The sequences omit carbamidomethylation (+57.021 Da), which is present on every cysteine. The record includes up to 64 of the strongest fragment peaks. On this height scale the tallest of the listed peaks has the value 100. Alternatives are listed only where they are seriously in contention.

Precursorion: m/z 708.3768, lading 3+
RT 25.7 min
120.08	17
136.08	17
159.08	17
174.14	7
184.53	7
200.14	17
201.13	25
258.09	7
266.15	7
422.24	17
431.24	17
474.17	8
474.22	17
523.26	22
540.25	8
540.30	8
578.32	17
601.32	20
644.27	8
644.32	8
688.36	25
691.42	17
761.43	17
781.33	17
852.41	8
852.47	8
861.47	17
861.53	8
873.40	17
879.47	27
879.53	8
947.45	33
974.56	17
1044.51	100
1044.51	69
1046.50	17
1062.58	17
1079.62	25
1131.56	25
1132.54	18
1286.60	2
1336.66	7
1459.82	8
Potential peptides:
1. HLIVDLSTISPCVSGPNSVK 90%
Mods: only the fixed ones | Chemical formula: C92H155N25O30S | Calculated mass: 2122.1092 Da | Explained intensity: 35% | Bonds covered: 6 of 19 | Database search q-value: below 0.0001 | Order taken from the database: H1-D5, S7-I9, C12-V13, S14-K20
Annotation:
  431.24 b8-H2O^2+
  540.30 b10^2+
  578.32 b5
  688.36 y7
  691.42 b6
  861.47 b8-H2O
  947.45 y9
  974.56 b9-H2O
  1044.51 y10
  1079.62 b10
  1131.56 y11

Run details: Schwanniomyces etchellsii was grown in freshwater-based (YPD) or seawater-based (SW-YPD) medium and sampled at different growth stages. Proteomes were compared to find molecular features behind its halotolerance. Sample details: organism: Schwanniomyces etchellsii; strain: CECT 11406; material: yeast cells. Peptides were generated by digestion with trypsin. Spectra from TripleTOF 6600+.